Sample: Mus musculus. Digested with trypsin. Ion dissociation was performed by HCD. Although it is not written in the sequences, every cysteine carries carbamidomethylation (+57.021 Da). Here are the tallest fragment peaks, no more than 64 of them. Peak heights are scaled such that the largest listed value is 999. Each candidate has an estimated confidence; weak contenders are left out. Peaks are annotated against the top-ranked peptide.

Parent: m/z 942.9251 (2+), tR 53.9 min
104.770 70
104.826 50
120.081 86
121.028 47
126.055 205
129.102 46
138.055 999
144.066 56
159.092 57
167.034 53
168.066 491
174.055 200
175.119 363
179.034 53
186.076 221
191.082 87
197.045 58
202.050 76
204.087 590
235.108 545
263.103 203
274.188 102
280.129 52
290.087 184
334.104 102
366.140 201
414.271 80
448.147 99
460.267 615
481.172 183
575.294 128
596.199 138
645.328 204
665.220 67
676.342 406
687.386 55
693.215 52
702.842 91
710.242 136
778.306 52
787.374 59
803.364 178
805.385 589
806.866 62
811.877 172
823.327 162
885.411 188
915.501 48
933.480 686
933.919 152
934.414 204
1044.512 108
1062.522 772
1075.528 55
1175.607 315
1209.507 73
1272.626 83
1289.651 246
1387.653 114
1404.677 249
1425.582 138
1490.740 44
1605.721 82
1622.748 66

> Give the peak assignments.
immonium F at 120.081, immonium W at 159.092, y1 at 175.119, a2 at 235.108, b2 at 263.103, y2 at 274.188, internal-W[Dioxidation]D at 334.104, internal-W[Dioxidation]DN at 448.147, y3 at 460.267, b3 at 481.172, y4 at 575.294, b4 at 596.199, y10++ at 645.328, y5 at 676.342, b5-NH3 at 693.215, y11++ at 702.842, b5 at 710.242, y6-H2O at 787.374, y12-NH3++ at 803.364, y6 at 805.385, y12++ at 811.877, b6 at 823.327, y13++ at 885.411, y7 at 933.480, precursor-H2O++ at 933.919, precursor-NH3++ at 934.414, y8-H2O at 1044.512, y8 at 1062.522, y9 at 1175.607, b9 at 1209.507, y10-NH3 at 1272.626, y10 at 1289.651, y11-NH3 at 1387.653, y11 at 1404.677, b11 at 1425.582, y12-NH3 at 1605.721, y12 at 1622.748

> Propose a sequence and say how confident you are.
DFW[Dioxidation]DNLEKETDWVR
ID confidence: 90%
Other possibilities: n/a

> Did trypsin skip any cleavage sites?
Uncut after K8; total 1.

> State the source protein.
Apolipoprotein A-I (Apoa1, Q00623), residues 93 to 106.

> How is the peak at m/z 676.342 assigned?
The peak at m/z 676.342 is assigned to y5, which represents the last 5 residues (TDWVR), charge 1+.